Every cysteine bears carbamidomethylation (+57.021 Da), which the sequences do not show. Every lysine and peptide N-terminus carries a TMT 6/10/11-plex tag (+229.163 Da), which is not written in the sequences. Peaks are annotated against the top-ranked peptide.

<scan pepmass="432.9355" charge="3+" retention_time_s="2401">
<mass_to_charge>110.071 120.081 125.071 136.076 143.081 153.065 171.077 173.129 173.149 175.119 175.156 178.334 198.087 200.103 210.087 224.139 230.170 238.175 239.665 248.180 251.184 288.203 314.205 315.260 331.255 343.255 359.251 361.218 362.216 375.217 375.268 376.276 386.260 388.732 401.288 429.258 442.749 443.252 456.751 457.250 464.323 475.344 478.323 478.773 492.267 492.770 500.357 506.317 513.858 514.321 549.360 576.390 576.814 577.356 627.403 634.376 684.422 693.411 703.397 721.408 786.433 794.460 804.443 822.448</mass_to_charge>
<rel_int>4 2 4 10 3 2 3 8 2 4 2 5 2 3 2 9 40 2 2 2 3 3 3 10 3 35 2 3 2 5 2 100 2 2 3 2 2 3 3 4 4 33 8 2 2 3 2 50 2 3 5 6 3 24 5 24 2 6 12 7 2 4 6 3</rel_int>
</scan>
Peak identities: 376.276 y1 +K, 475.344 y2 +V, 238.175 y2²⁺, 576.390 y3 +T, 343.255 b1 +L, 506.317 b2 +Y, 577.356 b3 +A, 634.376 b4 +G, 721.408 b5 +S, 822.448 b6 +T, 359.251 y1-NH3, 703.397 b5-H2O, 804.443 b6-H2O, 315.260 a1, 478.323 a2, 549.360 a3, 693.411 a5, 794.460 a6, 136.076 imm Y, 230.170 whole tag
Proposed peptide: LYAGSTVK 99%
Precursor mass error: -0.6 ppm | Bond coverage: 7 of 7 | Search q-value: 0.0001 | Source protein: Thioredoxin reductase 1, cytoplasmic (TXNRD1, Q16881) | Position in protein: 507-514 | Order not shown by the fragments: none

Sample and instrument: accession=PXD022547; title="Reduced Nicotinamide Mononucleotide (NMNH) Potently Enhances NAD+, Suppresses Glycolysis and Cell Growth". Sample origin: Homo sapiens. Recorded for this sample: material: cultured cells. The sample was digested using trypsin. The measurements used Orbitrap Fusion Lumos as the mass spectrometer and HCD for fragmentation.